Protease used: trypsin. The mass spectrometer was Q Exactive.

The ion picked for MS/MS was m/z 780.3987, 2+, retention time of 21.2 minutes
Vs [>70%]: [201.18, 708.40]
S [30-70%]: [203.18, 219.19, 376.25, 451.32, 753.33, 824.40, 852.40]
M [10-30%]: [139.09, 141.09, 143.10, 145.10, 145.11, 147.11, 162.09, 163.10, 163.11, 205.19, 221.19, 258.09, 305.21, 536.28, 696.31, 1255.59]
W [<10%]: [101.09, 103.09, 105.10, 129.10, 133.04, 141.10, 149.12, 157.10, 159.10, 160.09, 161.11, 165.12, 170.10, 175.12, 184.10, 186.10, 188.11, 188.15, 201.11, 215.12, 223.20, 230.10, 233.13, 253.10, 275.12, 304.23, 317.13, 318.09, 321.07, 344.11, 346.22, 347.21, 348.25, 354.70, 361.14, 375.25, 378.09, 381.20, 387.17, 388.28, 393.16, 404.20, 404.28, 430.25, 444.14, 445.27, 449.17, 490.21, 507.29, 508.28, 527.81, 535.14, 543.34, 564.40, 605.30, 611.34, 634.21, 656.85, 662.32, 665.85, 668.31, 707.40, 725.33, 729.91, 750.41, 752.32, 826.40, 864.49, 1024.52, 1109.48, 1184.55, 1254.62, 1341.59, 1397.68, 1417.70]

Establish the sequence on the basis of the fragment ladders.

The precursor at m/z 780.3987, charge 2+, has a neutral mass of 1558.783 Da.

y series from the C-terminal end, starting value H2O + H+ (19.018):
y1 451.32: +432.30 = K(+304.21)
y2 611.34: +160.02 = C(+57.02)
y3 708.40: +97.06 = P
y ion 864.49: +156.09 = a gap that fits R, or G + V (order open)
y ion 1024.52: +160.03 = C(+57.02)
y ion 1184.55: +160.03 = C(+57.02)
Final y -> MH+: 375.24 = A with the terminal +304.21

b series, read from the N-terminus, beginning at a proton (1.007):
b1 376.25: +375.24 = A with the terminal +304.21
b2 536.28: +160.03 = C(+57.02)
b3 696.31: +160.03 = C(+57.02)
b4 753.33: +57.02 = G
b5 852.40: +99.07 = V
b7 1109.48: +257.08 = a gap that fits C(+57.02) + P (order open)
Remainder from the last b ion to MH+ minus water: 432.30 = K(+304.21)

The match is the peptide [+304.2054]-AC[+57.0215]C[+57.0215]GVPC[+57.0215]K[+304.2054]. Its calculated mass is 1558.788 Da.

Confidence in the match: 0.99
Assigned peaks:
  708.40 y3
  376.25 b1
  852.40 b5
  753.33 b4
  824.40 a5
  451.32 y1
  305.21 cleaved tag
  536.28 b2
  696.31 b3
  508.28 a2
  611.34 y2
  348.25 a1
  668.31 a3
  378.09 C[+57.0215]C[+57.0215]G internal
  725.33 a4
  1024.52 y6
  1184.55 y7
  133.04 imm. C(cam)
  864.49 y5
  317.13 C[+57.0215]GV internal
  1109.48 b7